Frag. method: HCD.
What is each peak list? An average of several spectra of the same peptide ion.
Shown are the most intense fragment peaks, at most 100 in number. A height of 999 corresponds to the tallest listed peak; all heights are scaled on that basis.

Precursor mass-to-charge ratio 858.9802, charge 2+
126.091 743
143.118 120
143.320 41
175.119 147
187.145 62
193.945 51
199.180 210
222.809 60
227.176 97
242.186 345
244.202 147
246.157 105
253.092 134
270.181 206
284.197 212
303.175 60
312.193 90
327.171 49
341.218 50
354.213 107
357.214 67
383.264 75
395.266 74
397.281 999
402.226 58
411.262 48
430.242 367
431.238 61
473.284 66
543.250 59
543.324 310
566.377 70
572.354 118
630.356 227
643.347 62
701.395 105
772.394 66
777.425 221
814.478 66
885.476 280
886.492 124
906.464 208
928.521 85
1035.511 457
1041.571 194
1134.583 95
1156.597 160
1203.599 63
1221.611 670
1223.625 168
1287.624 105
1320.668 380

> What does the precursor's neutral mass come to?
In daltons, 1715.946, from (m/z − 1.00728) × 2.

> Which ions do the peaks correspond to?
y1 +R at 175.119; y2 +A at 246.157; y5 +PSI at 543.324; y6 +S at 630.356; y7 +F at 777.425; y8 +E at 906.464; y9 +E at 1035.511; y10 +V at 1134.583; y11 +S at 1221.611; y12 +V at 1320.668; b2 +IL at 227.176; b3 +K[+42.0106] at 397.281; y11-H2O at 1203.599; a2 at 199.180; K[+42.0106]V-CO internal at 242.186; K[+42.0106]V internal at 270.181; LK[+42.0106] internal at 284.197; K[+42.0106]VS internal at 357.214; LK[+42.0106]V internal at 383.264; immonium K(ac)-NH3 at 126.091; immonium K(ac) at 143.118

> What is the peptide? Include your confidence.
ILK[+42.0106]VSVEEFSPSIAR
Est. probability: 98%
Competing matches: none

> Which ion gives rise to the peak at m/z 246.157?
The peak at m/z 246.157 belongs to y2, i.e. the last 2 residues (AR), charge 1+.